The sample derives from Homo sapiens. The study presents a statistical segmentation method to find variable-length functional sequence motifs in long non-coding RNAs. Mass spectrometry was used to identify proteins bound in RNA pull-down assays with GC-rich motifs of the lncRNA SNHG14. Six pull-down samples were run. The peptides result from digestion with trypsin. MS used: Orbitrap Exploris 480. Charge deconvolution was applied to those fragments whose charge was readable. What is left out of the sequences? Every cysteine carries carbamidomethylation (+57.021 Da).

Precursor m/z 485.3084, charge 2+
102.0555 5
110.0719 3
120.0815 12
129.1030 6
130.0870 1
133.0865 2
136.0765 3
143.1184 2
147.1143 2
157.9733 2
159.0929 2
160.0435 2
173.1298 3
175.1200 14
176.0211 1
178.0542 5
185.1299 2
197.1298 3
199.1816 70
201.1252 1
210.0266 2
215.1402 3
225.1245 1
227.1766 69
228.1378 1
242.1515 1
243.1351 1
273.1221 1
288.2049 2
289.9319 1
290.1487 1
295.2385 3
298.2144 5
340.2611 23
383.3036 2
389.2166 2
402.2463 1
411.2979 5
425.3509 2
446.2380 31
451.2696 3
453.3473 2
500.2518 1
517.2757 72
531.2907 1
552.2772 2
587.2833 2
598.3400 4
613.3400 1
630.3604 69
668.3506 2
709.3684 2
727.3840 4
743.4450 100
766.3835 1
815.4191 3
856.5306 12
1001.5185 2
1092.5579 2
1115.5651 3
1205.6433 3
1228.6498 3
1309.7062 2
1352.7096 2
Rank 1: LLLLAGVDR
Est. probability: 0.99
Precursor error: +0.4 ppm
Matched intensity: 81%
Bonds covered: 8 of 8
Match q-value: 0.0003
From protein: Protein phosphatase methylesterase 1 (PPME1, Q9Y570)
Residues: 317-325
Measured neutral mass: 968.602 Da
Order taken from the database: none
Marked peaks: 175.1200 (y1); 290.1487 (y2); 389.2166 (y3); 446.2380 (y4); 517.2757 (y5); 630.3604 (y6); 743.4450 (y7); 856.5306 (y8); 227.1766 (b2); 340.2611 (b3); 453.3473 (b4); 273.1221 (y2-NH3); 500.2518 (y5-NH3); 613.3400 (y6-NH3); 199.1816 (a2); 425.3509 (a4); 185.1299 (internal LA); 228.1378 (internal AGV); 242.1515 (internal LAG); 298.2144 (internal LLA); 411.2979 (internal LLLA)